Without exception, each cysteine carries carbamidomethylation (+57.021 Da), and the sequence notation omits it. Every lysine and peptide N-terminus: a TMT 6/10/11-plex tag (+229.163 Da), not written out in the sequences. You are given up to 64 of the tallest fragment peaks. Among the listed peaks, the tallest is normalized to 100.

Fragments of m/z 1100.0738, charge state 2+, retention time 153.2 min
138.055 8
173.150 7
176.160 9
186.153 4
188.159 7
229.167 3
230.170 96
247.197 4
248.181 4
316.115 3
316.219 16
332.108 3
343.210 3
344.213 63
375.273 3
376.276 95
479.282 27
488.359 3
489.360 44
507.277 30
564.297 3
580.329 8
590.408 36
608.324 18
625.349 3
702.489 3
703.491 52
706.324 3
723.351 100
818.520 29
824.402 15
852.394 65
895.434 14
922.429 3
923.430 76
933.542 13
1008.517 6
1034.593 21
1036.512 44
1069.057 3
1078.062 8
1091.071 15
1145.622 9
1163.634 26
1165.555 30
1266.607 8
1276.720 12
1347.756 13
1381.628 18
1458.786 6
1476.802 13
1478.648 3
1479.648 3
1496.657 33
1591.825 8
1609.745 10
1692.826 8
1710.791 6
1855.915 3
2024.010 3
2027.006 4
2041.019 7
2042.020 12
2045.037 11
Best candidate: NYTDEAIETDDLTIK [high]
Modifications: only the fixed ones
Molecular formula: C90[13C]8H157N19[15N]2O35
Theoretical neutral mass: 2198.1360 Da
Precursor mass error: -1.3 ppm
Intensity explained: 90%
Bond coverage: 14 of 14
Protein match: Proteasome subunit alpha type-7 (PSMA7, O14818)
Protein positions: 175-189
Measured neutral mass: 2198.133 Da
Residues whose order the peaks leave open: none
Assigned peaks:
  376.276 y1+
  489.360 y2+
  590.408 y3+
  703.491 y4+
  818.520 y5+
  933.542 y6+
  1034.593 y7+
  1163.634 y8+
  1276.720 y9+
  1347.756 y10+
  1476.802 y11+
  1591.825 y12+
  344.213 b1+
  507.277 b2+
  608.324 b3+
  723.351 b4+
  852.394 b5+
  923.430 b6+
  1036.512 b7+
  1165.555 b8+
  1266.607 b9+
  1381.628 b10+
  1496.657 b11+
  1609.745 b12+
  1710.791 b13+
  1145.622 y8-H2O+
  1458.786 y11-H2O+
  706.324 b4-NH3+
  1478.648 b11-H2O+
  316.219 a1+
  479.282 a2+
  580.329 a3+
  824.402 a5+
  895.434 a6+
  1008.517 a7+
  1091.071 parent-H2O++
  316.115 internal-DEA
  332.108 internal-TDD
  230.170 whole tag
  1479.648 b11-H2O+ M+1

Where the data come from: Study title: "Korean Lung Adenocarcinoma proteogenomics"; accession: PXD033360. This one is from Homo sapiens. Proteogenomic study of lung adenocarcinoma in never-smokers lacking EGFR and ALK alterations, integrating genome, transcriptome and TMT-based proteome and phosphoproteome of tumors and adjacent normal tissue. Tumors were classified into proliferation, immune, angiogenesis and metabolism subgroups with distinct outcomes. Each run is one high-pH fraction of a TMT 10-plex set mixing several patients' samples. Recorded for this sample: material: lung tissue; clinical group: never-smoker lung adenocarcinoma without EGFR or ALK alteration; extract: tryptic peptides, high-pH reversed-phase fraction, global proteome; fraction: 14. The peptides come from proteins digested with trypsin. The fragmentation method was HCD, and the measurements were made on Q Exactive.